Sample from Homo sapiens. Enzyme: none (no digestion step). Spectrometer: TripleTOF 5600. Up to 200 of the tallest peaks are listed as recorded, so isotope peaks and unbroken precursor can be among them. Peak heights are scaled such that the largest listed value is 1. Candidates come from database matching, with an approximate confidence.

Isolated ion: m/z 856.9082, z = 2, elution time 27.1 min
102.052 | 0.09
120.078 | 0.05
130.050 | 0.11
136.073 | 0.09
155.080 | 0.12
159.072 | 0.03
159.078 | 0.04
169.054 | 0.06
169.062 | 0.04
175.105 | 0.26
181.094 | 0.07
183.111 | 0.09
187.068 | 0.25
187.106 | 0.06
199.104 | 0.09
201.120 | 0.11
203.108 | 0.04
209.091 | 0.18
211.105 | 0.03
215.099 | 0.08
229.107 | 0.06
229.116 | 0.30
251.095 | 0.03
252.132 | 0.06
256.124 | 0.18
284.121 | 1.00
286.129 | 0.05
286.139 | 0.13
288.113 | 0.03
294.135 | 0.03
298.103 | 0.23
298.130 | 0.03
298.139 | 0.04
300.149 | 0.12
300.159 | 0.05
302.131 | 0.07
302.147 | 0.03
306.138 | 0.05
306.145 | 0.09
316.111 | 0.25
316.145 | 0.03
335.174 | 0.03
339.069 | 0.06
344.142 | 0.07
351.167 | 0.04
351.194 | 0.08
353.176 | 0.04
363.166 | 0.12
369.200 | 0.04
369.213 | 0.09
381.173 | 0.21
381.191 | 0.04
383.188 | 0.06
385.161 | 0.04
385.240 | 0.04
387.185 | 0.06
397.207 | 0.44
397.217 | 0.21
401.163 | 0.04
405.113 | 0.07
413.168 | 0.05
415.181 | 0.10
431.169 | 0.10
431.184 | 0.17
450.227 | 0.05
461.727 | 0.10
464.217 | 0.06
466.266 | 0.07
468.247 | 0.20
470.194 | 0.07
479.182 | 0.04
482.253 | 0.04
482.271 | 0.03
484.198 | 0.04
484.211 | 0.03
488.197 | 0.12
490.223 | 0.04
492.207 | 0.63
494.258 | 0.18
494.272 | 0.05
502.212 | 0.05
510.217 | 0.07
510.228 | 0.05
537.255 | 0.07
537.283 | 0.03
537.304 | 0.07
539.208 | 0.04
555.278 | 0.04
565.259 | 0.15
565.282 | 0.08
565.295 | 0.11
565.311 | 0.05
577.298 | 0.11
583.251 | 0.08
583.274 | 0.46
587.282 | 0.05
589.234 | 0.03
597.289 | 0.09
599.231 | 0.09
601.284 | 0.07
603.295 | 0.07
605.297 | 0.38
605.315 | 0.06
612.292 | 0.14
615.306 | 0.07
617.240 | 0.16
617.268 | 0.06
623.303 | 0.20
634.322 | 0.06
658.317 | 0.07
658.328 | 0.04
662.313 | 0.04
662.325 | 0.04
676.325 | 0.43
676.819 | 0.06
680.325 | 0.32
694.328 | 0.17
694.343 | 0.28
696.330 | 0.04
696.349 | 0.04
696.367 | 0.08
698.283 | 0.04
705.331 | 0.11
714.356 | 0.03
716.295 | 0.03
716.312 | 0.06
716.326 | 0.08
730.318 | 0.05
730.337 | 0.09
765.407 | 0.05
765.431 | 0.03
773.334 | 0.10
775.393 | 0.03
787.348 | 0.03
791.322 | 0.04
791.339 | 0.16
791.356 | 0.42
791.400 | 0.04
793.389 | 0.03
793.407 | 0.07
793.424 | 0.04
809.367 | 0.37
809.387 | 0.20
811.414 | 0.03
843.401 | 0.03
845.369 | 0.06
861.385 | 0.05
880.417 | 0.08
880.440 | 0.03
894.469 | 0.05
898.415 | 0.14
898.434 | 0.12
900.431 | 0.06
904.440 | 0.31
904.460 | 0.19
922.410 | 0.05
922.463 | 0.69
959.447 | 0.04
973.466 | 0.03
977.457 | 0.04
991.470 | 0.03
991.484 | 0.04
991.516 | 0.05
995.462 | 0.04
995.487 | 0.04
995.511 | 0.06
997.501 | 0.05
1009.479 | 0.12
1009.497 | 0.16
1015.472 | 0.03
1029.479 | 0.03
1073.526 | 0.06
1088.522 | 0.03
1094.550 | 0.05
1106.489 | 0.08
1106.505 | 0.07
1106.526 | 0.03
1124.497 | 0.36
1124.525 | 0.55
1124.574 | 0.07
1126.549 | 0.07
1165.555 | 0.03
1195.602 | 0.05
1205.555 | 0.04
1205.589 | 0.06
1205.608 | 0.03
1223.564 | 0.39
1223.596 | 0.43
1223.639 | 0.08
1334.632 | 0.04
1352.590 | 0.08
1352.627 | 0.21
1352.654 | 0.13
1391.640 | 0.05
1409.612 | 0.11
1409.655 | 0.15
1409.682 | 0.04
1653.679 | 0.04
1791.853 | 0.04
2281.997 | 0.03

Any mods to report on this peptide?
The answer is no.

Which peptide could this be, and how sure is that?
EPPGELADISDVEGEVG
Confidence: very high
Next best: none in contention

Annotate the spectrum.
y2 (175.105) | y5 (490.223) | y8 (791.339) | y9 (904.440) | b4 (381.173) | b5 (510.217) | b6 (623.303) | b7 (694.343) | b8 (809.367) | b9 (922.463) | b10 (1009.479) | b11 (1124.497) | b12 (1223.564) | b13 (1352.627) | b14 (1409.655) | y3-H2O (286.139) | y8-H2O (773.334) | b2-H2O (209.091) | b3-H2O (306.145) | b4-H2O (363.166) | b5-H2O (492.207) | b6-H2O (605.297) | b7-H2O (676.325) | b8-H2O (791.356) | b10-H2O (991.470) | b11-H2O (1106.505) | b12-H2O (1205.589) | b13-H2O (1334.632) | b14-H2O (1391.640) | a1 (102.052) | a2 (199.104) | a4 (353.176) | internal PPG (252.132) | internal PGE (284.121) | internal EGE-H2O (298.103) | internal DIS-H2O (298.139) | internal GEL (300.159) | internal SDV (302.131) | internal EGE (316.111) | internal DIS (316.145) | internal DVE (344.142) | internal ADIS (387.185) | internal PGEL (397.207) | internal DVEG (401.163) | internal VEGE (415.181) | internal PGELA (468.247) | internal PPGEL (494.258) | internal PPGELA (565.295) | internal PGELAD (583.274)

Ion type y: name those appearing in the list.
y2, y5, y8 and y9.

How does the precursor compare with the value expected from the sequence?
The theoretical value, m/z 856.8967, yields a relative error of +13.4 ppm.